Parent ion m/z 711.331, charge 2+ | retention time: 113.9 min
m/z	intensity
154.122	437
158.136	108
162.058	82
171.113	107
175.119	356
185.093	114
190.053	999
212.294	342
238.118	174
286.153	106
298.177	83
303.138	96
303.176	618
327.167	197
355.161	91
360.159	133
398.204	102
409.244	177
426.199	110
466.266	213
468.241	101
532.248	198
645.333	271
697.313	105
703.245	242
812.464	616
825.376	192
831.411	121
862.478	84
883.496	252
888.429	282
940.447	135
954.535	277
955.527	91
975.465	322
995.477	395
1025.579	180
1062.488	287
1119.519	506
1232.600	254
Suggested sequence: (ac)-M(ox)IGSSGWLNDQR
Estimated confidence: confident, 99%
Modifications: acetylation on the N-terminus and oxidation on M1 | Chemical formula: C59H92N18O21S | Monoisotopic mass: 1420.6405 Da | Explained intensity: 51% | Cleavages seen: 10 of 11 | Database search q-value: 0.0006 | Source protein: Uncharacterized protein (CHLRE_09g389100v5, A8IZM3) | Location: 1-12 | Species: Chlamydomonas reinhardtii | Measured neutral mass: 1420.647 Da
Matched peaks:
mz,ion
190.053,b1
303.176,y2
1119.519,y10
175.119,y1
975.465,y8
1062.488,y9
888.429,y7
645.333,y5
1232.600,y11
532.248,y4
940.447,b9-CH4SO
360.159,b3
831.411,y6
171.113,internal IG
286.153,y2-NH3
303.138,b2
162.058,a1

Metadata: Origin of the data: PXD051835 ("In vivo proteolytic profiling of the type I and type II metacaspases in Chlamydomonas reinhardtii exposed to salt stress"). The analysed material came from Chlamydomonas reinhardtii. The protein sample was treated with trypsin for digestion. Peptides were fragmented with HCD and the spectra were recorded on Q Exactive HF.